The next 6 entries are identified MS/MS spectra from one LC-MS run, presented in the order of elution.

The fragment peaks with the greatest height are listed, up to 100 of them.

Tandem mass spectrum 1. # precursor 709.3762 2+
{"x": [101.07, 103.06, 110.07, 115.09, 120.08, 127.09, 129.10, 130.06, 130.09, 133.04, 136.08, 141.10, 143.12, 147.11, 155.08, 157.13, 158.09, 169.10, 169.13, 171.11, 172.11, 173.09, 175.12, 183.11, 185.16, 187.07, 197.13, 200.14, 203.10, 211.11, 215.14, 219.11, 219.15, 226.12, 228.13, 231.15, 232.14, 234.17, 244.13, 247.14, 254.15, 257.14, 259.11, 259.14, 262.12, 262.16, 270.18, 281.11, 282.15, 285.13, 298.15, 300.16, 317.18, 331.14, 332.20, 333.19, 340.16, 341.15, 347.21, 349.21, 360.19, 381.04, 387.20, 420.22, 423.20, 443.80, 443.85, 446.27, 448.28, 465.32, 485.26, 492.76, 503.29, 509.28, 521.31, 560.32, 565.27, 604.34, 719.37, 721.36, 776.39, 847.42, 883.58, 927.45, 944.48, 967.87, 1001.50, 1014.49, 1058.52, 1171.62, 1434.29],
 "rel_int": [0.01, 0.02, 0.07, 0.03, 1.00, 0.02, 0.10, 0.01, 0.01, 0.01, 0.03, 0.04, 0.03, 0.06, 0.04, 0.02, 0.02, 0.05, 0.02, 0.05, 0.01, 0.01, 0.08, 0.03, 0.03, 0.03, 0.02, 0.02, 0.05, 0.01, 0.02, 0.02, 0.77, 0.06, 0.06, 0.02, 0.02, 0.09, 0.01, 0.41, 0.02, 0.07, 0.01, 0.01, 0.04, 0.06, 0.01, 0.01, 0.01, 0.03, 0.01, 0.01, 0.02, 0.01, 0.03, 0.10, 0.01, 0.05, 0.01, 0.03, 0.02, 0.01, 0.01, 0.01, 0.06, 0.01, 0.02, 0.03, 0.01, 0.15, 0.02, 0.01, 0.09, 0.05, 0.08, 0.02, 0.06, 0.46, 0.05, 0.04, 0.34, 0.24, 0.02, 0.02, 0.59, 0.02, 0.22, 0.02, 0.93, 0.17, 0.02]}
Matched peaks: imm F (120.08); internal-GP-28 (127.09); internal-PA-28 (141.10); internal-IG-28 (143.12); internal-GP (155.08); y1-17 (158.09); internal-PA (169.10); internal-IG (171.11); y1 (175.12); internal-LT-18 (197.13); internal-LT (215.14); a2 (219.15); internal-GPA (226.12); internal-IGG (228.13); y2 (232.14); b2 (247.14); internal-VIG (270.18); y3 (333.19); internal-PAGD (341.15); y7(2+) (360.19); y4 (446.27); y5 (503.29); y6 (604.34); y7 (719.37); y8 (776.39); y9 (847.42); y10-17 (927.45); y10 (944.48); y11 (1001.50); y12 (1058.52); y13 (1171.62)
Plausible peptides:
1) FVIGGPAGDTGLTGR (confident, 99%)
Theoretical neutral mass: 1416.7361 Da
Error: +1.2 ppm
Matched intensity: 77%

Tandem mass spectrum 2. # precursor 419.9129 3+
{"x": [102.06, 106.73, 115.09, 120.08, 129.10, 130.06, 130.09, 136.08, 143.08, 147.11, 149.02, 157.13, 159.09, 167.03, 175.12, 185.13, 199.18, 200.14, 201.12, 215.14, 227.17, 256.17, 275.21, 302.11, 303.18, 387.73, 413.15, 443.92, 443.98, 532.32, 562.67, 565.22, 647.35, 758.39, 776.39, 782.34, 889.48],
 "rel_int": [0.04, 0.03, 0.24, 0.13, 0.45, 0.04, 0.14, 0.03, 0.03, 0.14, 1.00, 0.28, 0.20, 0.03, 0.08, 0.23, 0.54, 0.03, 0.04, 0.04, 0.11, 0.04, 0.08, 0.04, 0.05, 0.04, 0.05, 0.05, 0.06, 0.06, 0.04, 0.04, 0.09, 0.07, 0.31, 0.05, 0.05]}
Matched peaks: imm E (102.06); y1-18 (129.10); y1-17 (130.09); y1 (147.11); imm W (159.09); a2 (199.18); b2 (227.17); internal-LAA (256.17); y2 (275.21); y4 (532.32); y5 (647.35); y6-18 (758.39); y6 (776.39); y7 (889.48)
Plausible peptides:
1) LLAAIEDWAKK (confident, 99%)
Theoretical neutral mass: 1256.7129 Da
Error: +3.2 ppm
Matched intensity: 46%

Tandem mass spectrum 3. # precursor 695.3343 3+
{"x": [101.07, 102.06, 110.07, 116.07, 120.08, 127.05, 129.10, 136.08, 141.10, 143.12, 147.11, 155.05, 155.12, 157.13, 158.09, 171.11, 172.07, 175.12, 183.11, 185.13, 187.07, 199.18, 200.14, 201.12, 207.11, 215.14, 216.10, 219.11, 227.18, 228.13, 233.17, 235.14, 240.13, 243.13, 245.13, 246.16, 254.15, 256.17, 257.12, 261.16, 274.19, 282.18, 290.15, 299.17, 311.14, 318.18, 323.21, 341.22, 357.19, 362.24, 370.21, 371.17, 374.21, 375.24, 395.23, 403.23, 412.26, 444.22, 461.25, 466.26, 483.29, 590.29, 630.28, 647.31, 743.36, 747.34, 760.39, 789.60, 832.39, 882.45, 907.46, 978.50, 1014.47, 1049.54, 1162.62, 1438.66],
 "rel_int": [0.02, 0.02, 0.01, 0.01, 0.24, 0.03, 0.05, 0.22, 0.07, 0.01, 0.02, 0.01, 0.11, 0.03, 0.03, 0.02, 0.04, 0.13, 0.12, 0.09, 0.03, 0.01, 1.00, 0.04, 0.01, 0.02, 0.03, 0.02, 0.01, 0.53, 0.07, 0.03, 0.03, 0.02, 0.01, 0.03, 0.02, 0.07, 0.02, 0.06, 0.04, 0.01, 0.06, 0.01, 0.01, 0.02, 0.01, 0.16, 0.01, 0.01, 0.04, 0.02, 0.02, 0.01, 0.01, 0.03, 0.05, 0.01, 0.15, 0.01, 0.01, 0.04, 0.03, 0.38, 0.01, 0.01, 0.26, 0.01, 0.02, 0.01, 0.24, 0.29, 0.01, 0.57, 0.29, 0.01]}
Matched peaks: imm E (102.06); imm F (120.08); y1-18 (129.10); imm Y (136.08); y1 (147.11); b2-17 (155.05); b2 (172.07); y3 (362.24); y7 (882.45)
Plausible peptides:
1) GNLEVYSFYEYIEDSKK (fairly confident, 90%)
Theoretical neutral mass: 2082.9786 Da
Error: +1.2 ppm
Matched intensity: 10%
Another precursor seems to contribute: NIIAAFIGESQAR/2 at m/z 695.38, with y1 (175.12); b2 (228.13); y2 (246.16); b3 (341.22); y3 (374.21); b4 (412.26); y4 (461.25); b5 (483.29); y5 (590.29); y6 (647.31); y7 (760.39); y8 (907.46); y9 (978.50); y10 (1049.54); y11 (1162.62)

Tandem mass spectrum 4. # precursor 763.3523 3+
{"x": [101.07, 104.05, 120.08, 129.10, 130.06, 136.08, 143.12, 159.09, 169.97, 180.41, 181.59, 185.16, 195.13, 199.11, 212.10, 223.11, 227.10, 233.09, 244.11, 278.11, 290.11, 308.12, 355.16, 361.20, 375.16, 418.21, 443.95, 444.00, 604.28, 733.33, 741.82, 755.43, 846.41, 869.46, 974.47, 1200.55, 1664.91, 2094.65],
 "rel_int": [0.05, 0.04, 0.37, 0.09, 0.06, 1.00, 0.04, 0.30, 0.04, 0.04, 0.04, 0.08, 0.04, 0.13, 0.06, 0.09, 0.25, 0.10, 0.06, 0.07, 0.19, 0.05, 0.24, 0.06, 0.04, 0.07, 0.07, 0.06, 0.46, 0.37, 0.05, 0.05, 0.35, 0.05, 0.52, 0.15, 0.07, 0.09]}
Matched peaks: imm Q (101.07); imm F (120.08); imm Y (136.08); imm W (159.09); internal-PE-28 (199.11); internal-NP (212.10); a2 (223.11); internal-PE (227.10); b2-18 (233.09); internal-WG (244.11); internal-YN (278.11); b3-18 (290.11); b3 (308.12); internal-PEQ (355.16); y3 (418.21); y4 (604.28); y5 (733.33); y6 (846.41); y7 (974.47)
Plausible peptides:
1) YSGLWGFYNPEQLEWNRE (fairly confident, 90%)
Theoretical neutral mass: 2287.0334 Da
Error: +0.7 ppm
Matched intensity: 80%

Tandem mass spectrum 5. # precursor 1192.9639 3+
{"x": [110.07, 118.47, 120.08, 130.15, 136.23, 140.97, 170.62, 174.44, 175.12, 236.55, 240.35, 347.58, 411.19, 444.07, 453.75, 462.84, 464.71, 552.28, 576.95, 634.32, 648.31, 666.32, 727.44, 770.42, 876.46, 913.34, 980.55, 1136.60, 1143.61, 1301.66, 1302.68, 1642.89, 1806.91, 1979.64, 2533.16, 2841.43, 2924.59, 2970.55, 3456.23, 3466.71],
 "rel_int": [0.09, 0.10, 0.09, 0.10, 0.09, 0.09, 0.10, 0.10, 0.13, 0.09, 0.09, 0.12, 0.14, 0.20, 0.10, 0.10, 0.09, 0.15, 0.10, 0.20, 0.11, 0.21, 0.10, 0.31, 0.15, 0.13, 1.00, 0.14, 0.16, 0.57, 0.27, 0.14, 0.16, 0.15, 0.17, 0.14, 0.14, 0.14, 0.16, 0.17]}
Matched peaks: imm H (110.07); imm F (120.08); y1 (175.12); b5 (552.28); b6-18 (648.31); b6 (666.32); y7 (770.42); b8 (876.46); y9 (980.55); b10 (1136.60); y10 (1143.61)
Plausible peptides:
1) ETHALNPLLFIAATQNPTETLGTYPLPAAQLDR (fairly confident, 90%)
Theoretical neutral mass: 3575.8624 Da
Error: +2.1 ppm
Matched intensity: 38%

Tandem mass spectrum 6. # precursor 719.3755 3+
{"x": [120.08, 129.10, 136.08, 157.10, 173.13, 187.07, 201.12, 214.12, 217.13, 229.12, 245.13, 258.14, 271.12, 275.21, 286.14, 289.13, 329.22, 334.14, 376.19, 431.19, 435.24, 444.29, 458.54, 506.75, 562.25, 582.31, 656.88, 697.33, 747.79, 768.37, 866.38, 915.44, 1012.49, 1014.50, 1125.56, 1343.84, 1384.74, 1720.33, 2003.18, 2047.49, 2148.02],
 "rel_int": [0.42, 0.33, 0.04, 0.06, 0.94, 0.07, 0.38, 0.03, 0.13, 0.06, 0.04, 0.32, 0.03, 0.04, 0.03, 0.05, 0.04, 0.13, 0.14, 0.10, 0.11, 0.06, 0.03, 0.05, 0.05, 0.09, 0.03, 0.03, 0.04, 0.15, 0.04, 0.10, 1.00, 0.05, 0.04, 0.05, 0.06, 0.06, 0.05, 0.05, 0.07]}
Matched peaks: imm F (120.08); y1-18 (129.10); internal-GV (157.10); a2 (173.13); internal-GE (187.07); b2 (201.12); internal-GVG (214.12); internal-PF-28 (217.13); internal-LD (229.12); internal-PF (245.13); b3 (258.14); y2 (275.21); internal-VGE (286.14); internal-C(cam)K (289.13); internal-GEF (334.14); internal-FLD (376.19); internal-PFAD (431.19); y3 (435.24); y8(2+) (506.75); y4 (582.31); y5 (697.33); y6 (768.37); y7 (915.44); y8 (1012.49); y9 (1125.56)
Plausible peptides:
1) SLGVGEFLDLIPFADFC(cam)KK (confident, 99%)
Theoretical neutral mass: 2155.1024 Da
Error: +1.1 ppm
Matched intensity: 87%

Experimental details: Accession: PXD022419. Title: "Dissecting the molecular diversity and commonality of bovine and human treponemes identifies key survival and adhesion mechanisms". Conditions of this sample: material: cell pellet. The proteins underwent trypsin digestion. Mass spectrometer used: Q Exactive.